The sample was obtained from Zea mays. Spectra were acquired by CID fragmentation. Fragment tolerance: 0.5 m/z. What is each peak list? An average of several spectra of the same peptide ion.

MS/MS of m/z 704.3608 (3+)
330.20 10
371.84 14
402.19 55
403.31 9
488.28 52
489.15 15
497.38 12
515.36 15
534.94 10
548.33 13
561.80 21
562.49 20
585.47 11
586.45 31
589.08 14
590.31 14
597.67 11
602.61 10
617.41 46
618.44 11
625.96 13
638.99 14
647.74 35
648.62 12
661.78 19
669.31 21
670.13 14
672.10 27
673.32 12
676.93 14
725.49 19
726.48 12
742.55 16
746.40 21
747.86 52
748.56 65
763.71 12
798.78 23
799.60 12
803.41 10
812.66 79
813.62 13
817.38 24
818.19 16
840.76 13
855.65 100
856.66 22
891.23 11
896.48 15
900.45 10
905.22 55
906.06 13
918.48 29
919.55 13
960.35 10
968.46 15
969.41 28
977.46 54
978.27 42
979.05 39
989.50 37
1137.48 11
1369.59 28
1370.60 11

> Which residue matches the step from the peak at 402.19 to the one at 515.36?
A residue mass of 113.08, that of leucine or isoleucine (L/I), matches the observed gap of 113.17.

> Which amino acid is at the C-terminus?
R = arginine.

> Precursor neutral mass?
2110.061 Da, found by subtracting 1.00728 from the m/z and multiplying the difference by 3.

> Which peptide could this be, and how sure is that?
(+229.16)-GDIARPGPEATAEEGQQR (high, 99%)

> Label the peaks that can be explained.
b5^2+ (371.84); b2 (402.19); b2 isotope (403.31); y4 (488.28); y4 isotope (489.15); b3-18 or b8^2+ (497.38); b3 (515.36); b9^2+ (561.80); b4 (586.45); b10^2+ (597.67); y5 (617.41); y5 isotope (618.44); b11-18^2+ (638.99); b11^2+ (647.74); b5-17 (725.49); b5 (742.55); y6 (746.40); b13^2+ (747.86); y14^2+ (763.71); y15^2+ (798.78); b14-18^2+ (803.41); b14^2+ (812.66); y7 (817.38); y7 isotope (818.19); y16^2+ (855.65); y8-18 (900.45); b16^2+ (905.22); y8 (918.48); y8 isotope (919.55); y9 (989.50); y13 (1369.59); y13 isotope (1370.60)

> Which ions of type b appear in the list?
b2, b3, b4, b5, b9, b10, b11, b13, b14 and b16.

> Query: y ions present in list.
y4, y5, y6, y7, y8, y9, y13, y14, y15 and y16.

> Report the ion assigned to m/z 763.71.
You are looking at y14^2+ at m/z 763.71, which corresponds to the last 14 residues (RPGPEATAEEGQQR), charge 2+.